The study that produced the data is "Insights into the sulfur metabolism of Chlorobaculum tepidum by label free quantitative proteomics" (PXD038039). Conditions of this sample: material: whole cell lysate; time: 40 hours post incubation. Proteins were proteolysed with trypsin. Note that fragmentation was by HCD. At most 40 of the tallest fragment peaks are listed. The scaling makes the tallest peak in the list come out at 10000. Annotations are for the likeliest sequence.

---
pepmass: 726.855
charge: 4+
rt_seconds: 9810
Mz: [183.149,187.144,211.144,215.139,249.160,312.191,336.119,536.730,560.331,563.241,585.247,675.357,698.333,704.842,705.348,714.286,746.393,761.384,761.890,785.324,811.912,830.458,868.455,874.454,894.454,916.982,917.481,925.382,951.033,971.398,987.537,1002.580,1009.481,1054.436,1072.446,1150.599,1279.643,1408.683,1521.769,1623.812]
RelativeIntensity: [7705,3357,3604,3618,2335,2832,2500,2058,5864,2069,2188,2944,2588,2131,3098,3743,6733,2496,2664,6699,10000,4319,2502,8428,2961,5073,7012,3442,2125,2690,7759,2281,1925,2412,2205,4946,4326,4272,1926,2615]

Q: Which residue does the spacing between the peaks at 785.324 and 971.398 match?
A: Observed difference: 186.074. Matching residue: tryptophan (W). Residue mass: 186.079.

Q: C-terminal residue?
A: Arginine [R].

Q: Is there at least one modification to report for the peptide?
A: Yes, it carries oxidation on M2.

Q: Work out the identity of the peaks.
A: y4 at 560.331, y5 +D at 675.357, y6 +A at 746.393, y7 +Q at 874.454, y8 +L at 987.537, y9 +Y at 1150.599, y10 +E at 1279.643, y11 +E at 1408.683, y11++ at 704.842, y12 +L at 1521.769, y12++ at 761.384, y13++ +T at 811.912, y14++ +I at 868.455, y15++ +P at 916.982, b5 at 585.247, b6 +E at 714.286, b7 +A at 785.324, b8 +W at 971.398, b9 +T at 1072.446, b9++ at 536.730, b9-H2O at 1054.436, internal-PI-CO at 183.149, internal-IT-CO at 187.144, internal-PI at 211.144, internal-IT at 215.139, internal-TPI at 312.191, y11++ isotope at 705.348, y12++ isotope at 761.890, y15++ isotope at 917.481

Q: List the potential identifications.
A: TM[Oxidation]QAHEAWTPITLEEYLQADKWAR 99%

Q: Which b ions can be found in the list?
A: b5, b6, b7, b8 and b9.

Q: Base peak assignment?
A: The ion y13++ gives the peak at m/z 811.912; it corresponds to the last 13 residues (TLEEYLQADKWAR), charge 2+.

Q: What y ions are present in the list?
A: y4, y5, y6, y7, y8, y9, y10, y11, y12, y13, y14 and y15.

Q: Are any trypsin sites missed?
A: It contains 1, located after K21.